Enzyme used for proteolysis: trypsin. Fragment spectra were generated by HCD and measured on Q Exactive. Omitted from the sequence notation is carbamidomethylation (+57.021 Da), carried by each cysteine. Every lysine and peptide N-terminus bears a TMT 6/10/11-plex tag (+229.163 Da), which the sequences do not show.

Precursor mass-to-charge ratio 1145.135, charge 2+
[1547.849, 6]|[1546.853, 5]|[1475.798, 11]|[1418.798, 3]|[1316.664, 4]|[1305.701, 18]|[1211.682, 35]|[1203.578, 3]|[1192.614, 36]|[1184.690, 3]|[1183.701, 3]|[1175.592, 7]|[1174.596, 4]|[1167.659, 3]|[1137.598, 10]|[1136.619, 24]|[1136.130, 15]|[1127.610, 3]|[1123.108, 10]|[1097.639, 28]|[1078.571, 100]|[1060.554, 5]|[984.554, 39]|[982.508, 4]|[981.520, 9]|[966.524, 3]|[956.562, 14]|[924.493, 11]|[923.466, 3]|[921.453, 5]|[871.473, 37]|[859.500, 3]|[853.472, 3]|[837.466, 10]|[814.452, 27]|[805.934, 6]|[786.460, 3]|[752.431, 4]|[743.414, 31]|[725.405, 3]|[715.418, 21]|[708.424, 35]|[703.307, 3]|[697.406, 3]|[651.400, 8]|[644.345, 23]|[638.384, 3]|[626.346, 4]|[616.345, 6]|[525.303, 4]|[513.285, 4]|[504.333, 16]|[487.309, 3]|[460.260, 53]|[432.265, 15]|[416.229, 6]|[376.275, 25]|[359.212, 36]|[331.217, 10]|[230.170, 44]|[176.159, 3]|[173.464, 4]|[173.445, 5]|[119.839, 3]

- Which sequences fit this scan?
  ETPSVAGIINPGSEGFQK
ID confidence: highly likely

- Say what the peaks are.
  y1	376.275
y2	504.333
y3	651.400
y4	708.424
y5	837.466
y6	924.493
y7	981.520
y8	1078.571
y9	1192.614
y10	1305.701
y12	1475.798
y13	1546.853
b1	359.212
b2	460.260
b4	644.345
b5	743.414
b6	814.452
b7	871.473
b8	984.554
b9	1097.639
b10	1211.682
y2-NH3	487.309
y8-H2O	1060.554
y9-H2O	1174.596
y9-NH3	1175.592
b5-H2O	725.405
a1	331.217
a2	432.265
a5	715.418
a6	786.460
a8	956.562
precursor-H2O++	1136.130
precursor-NH3++	1136.619
internal PSVAGI	525.303
whole tag	230.170
y13 M+1	1547.849